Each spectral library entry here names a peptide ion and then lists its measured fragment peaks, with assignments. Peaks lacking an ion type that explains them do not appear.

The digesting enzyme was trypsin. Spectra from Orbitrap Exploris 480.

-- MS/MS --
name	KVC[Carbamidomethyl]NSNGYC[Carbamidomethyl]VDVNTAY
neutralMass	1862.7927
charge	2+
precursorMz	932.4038
133.043 48 imm. C(cam)
136.076 40 imm. Y
182.081 21 y1+
253.118 11 y2+
315.167 9 int. VNT
542.219 8 b9++
589.277 9 b5+
640.754 12 b11-NH3++
649.263 14 b11++
703.322 9 b6+
760.352 10 b7+
797.329 11 b14-H2O++
797.845 16 b14-NH3++
906.364 16 b8-NH3+
923.400 33 b8+
924.388 10 y8-NH3+
1083.431 20 b9+
1154.500 15 a10+
1182.510 45 b10+
1297.532 100 b11+
1396.599 39 b12+
1510.635 17 b13+
Posterior probability: 0.99